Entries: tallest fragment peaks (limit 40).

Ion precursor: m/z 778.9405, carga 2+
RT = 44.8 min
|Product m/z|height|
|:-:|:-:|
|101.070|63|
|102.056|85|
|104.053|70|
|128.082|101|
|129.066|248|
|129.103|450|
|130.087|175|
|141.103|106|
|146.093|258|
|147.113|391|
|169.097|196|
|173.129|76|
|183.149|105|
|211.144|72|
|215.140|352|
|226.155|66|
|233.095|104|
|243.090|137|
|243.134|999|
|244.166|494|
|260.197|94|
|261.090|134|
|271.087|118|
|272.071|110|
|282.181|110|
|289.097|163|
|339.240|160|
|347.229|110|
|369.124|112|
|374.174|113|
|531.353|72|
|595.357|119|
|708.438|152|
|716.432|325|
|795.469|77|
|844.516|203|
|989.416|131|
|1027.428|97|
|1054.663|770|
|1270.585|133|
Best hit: IEMEPLKGQALSIK (confidence 0.99)
Modifications: none
Calculated monoisotopic mass: 1555.8644 Da
Precursor error: +1.3 ppm
Explained intensity: 61%
Bond coverage: 8 of 13
Stretches of unproven order: I1-E2, P5-K7, G8-Q9, A10-L11
Assigned peaks:
y1: 147.113
y2: 260.197
y3: 347.229
y5: 531.353
y7: 716.432
y10: 1054.663
b2: 243.134
b3: 374.174
y1-H2O: 129.103
y1-NH3: 130.087
a2: 215.140
int(PL-CO): 183.149
int(PL): 211.144
int(EM-CO): 233.095
int(EM): 261.090
int(PLK): 339.240
int(PLKGQA): 595.357
immonium Q: 101.070
immonium E: 102.056
immonium M: 104.053

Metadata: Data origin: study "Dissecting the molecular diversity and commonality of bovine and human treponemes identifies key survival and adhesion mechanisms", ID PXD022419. Experimental condition: material: cell pellet. Cleavage enzyme: trypsin. The instrument in this experiment was Q Exactive.